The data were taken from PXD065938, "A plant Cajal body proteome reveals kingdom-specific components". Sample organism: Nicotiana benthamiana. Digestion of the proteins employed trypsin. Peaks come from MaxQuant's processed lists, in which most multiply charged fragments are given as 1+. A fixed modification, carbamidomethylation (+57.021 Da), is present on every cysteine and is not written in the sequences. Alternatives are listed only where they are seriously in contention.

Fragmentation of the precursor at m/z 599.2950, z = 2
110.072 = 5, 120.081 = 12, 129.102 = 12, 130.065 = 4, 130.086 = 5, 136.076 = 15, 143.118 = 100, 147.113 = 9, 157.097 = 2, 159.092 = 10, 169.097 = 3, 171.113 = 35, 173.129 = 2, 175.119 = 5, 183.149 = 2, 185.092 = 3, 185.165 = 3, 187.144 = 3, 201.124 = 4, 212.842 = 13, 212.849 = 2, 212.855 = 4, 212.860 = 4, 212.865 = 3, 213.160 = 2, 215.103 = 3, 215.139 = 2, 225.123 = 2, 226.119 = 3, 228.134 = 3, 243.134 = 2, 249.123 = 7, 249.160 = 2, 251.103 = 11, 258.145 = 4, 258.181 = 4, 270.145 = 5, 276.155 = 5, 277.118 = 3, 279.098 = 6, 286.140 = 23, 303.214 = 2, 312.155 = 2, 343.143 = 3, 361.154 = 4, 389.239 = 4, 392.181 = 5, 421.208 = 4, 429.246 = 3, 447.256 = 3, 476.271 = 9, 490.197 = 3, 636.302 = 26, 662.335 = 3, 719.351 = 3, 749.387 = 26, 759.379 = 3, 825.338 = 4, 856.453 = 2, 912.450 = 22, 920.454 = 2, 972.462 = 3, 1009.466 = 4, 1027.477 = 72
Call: AVDYLCSLEK 0.99
Modified residues: only the fixed ones
Calculated mass: 1196.5747 Da
Precursor mass error: +0.6 ppm
Matched intensity: 75%
Bond coverage: 8 of 9
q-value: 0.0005
Residues whose order the peaks leave open: A1-V2
Fragment matches: [(129.102, "y(1)-H2O+"), (130.086, "y(1)-NH3+"), (136.076, "immonium Y"), (143.118, "a(2)+"), (147.113, "y(1)+"), (171.113, "b(2)+"), (173.129, "int SL-CO"), (201.124, "int SL"), (215.103, "int VD"), (215.139, "int LE-CO"), (225.123, "int LE-H2O"), (243.134, "int LE"), (251.103, "int DY-CO"), (258.145, "a(3)+"), (276.155, "y(2)+"), (279.098, "int DY"), (286.140, "b(3)+"), (343.143, "int LCS-H2O"), (361.154, "int LCS"), (389.239, "y(3)+"), (392.181, "int DYL"), (476.271, "y(4)+"), (490.197, "int CSLE"), (636.302, "y(5)+"), (749.387, "y(6)+"), (912.450, "y(7)+"), (1009.466, "y(8)-H2O+"), (1027.477, "y(8)+")]